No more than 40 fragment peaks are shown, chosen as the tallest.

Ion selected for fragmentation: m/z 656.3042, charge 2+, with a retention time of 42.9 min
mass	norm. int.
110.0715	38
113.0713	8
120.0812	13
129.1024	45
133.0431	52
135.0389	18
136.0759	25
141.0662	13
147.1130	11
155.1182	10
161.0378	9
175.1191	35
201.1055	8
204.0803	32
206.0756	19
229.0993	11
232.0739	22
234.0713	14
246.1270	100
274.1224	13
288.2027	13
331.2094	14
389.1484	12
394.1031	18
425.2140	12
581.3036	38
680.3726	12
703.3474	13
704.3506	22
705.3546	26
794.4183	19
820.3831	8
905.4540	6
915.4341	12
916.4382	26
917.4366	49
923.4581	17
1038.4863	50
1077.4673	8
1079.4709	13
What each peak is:
246.1270  a2
133.0431  a1
1038.4863  y9
581.3036  y5
175.1191  y1
136.0759  immonium Y
794.4183  y7
923.4581  y8
274.1224  b2
389.1484  b3
425.2140  y3
680.3726  y6
905.4540  y8-H2O
Proposed peptides:
- C[Carbamidomethyl]IDENVGVYSR, confident, 99%
Modifications: carbamidomethylation on C1 | Elemental formula: C54H86N16O20S | Mass error: +1.0 ppm | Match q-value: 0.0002 | Source protein: ENPP1-3/EXOG-like endonuclease/phosphodiesterase domain-containing protein (DPMN_104842, A0A9D4HG39) | Organism: Dreissena polymorpha | Precursor neutral mass: 1310.594 Da | Order taken from the database: C1-I2, G7-V8, Y9-S10

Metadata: The origin of the sample is Dreissena polymorpha. Protease: trypsin. Acquired on Q Exactive HF.